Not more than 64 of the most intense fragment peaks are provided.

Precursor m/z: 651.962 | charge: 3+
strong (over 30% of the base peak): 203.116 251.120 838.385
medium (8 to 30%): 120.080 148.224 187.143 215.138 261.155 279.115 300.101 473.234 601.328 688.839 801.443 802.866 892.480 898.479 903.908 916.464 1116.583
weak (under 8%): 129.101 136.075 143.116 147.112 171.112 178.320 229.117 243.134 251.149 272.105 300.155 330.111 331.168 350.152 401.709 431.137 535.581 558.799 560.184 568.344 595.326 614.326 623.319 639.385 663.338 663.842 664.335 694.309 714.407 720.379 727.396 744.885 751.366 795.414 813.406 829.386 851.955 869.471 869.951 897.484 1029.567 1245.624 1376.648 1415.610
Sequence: FMAC[+125.0477]MESLDSIKPDNK (prob. 99%)
Elemental formula: C83H132N20O28S3 | Calculated mass: 1952.8682 Da | Backbone bonds with an ion: 13 of 15 | Protein: BY PROTMAP: gi|472587283|gb|EMS24782.1| prefoldin subunit 5 [Rhodosporidium toruloides NP11] gi|647401210|emb|CDR47292.1| RHTO0S14e01728g1_1 [Rhodosporidium toruloides] (FGENESH: predicted gene_2.571, A0A0K3CEB7) | Location: 46-61 | Precursor neutral mass: 1952.864 Da | Stretches of unproven order: S7-L8, P13-D14
Fragment matches: imm(F) 120.080, y1-H2O 129.101, y1 147.112, int LD 229.117, a2 251.120, y2 261.155, int AC[+125.0477]-CO 272.105, b2 279.115, int AC[+125.0477] 300.101, b3 350.152, int MAC[+125.0477] 431.137, y4 473.234, y13+++ 535.581, y10++ 558.799, int AC[+125.0477]ME 560.184, y5 601.328, y11++ 623.319, y12++ 688.839, y6 714.407, y7 801.443, y13++ 802.866, y14-H2O++ 829.386, y14++ 838.385, y15++ 903.908, y8 916.464, y10 1116.583, y11 1245.624

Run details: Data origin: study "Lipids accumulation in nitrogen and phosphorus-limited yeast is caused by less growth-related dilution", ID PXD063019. The study covers Yarrowia lipolytica and Rhodotorula toruloides. Experimental condition: strain: IFO0880; material: cells; method: label-free data-dependent acquisition, Orbitrap Fusion Lumos. Digestion was done with trypsin. Acquired with HCD fragmentation.